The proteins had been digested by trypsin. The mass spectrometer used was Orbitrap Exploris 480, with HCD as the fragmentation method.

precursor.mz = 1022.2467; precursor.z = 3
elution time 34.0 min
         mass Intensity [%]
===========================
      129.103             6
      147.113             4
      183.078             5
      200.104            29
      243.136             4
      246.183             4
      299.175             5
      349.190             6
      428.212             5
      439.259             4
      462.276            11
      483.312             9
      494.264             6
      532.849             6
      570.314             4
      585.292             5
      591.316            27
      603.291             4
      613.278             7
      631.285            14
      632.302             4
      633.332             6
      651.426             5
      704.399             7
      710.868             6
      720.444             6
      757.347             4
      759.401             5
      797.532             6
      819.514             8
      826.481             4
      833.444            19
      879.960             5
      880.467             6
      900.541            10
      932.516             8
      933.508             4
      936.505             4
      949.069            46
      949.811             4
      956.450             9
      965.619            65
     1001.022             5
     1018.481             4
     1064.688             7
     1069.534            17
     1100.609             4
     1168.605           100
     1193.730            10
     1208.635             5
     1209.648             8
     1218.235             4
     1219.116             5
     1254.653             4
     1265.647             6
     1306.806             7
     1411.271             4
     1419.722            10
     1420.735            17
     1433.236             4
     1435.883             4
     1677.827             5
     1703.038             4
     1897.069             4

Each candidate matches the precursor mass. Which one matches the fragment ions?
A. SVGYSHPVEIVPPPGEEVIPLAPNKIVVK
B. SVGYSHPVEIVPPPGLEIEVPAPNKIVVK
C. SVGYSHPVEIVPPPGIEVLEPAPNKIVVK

(B)
b and y ions that find a matching peak: 13 for A, 20 for B and 17 for C.

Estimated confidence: 0.99
Peak annotations: 1168.605: b(11); 965.619: y(9); 949.069: y(18)++; 591.316: int. PPPGLE; 1069.534: b(10); 631.285: b(6); 462.276: int. PPPGL; 900.541: y(17)++; 1193.730: y(11); 483.312: y(9)++; 956.450: b(9); 1064.688: y(10); 613.278: b(6)-H2O; 1306.806: y(12); 797.532: y(7); 1265.647: b(12); 129.103: y(1)-H2O; 633.332: b(12)++; 880.467: b(17)++ 13C; 349.190: int. PPPG; 494.264: int. PPGLE; 532.849: y(10)++; 1001.022: b(19)++; 651.426: int. PNKIVV; 879.960: b(17)++; 603.291: a(6); 246.183: y(2); 243.136: int. EI; 439.259: int. PVEI; 936.505: b(18)++; 147.113: y(1)